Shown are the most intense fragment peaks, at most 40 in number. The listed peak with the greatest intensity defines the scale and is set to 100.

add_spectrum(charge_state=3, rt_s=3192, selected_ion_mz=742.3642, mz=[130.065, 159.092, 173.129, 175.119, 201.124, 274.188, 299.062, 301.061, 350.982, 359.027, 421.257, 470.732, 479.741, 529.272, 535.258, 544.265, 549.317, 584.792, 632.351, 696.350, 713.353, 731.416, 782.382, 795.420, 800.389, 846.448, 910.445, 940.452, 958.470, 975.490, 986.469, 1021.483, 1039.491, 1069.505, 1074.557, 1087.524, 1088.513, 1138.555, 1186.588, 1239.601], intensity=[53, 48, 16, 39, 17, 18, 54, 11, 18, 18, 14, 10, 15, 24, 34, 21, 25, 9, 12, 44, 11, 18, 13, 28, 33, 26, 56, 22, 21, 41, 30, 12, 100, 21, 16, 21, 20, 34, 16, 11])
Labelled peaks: y1 175.119, y2 274.188, y3 421.257, y4 549.317, y5 696.350, y6 795.420, y7 910.445, y8 1039.491, y9 1138.555, y10 1239.601, b2 201.124, b5 529.272, b7 713.353, b8 800.389, b9 986.469, b10 1087.524, b10++ 544.265, b11 1186.588, y5-CH4SO 632.351, y6-CH4SO 731.416, y7-CH4SO 846.448, y8-CH4SO 975.490, y8-H2O 1021.483, y9-CH4SO 1074.557, b8-H2O 782.382, b10-H2O 1069.505, b10-H2O++ 535.258, b11-H2O++ 584.792, a2 173.129, a9 958.470, Imm-W 159.092
Suggested sequence: LSGRDPSSWTVEDVM(+15.99)QFVR [almost certain, 99%]
Chemical formula: C96H149N27O32S | Calculated monoisotopic mass: 2224.0583 Da | Error: +5.6 ppm | Protein match: Polycomb protein SCMH1 (SCMH1, Q96GD3) | Protein's organism: Homo sapiens | Neutral mass: 2224.071 Da | Residues whose order the peaks leave open: L1-S2, G3-D5, P6-S7

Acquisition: Species: Homo sapiens. Protease for the digest: trypsin. For these spectra the fragmentation method was HCD.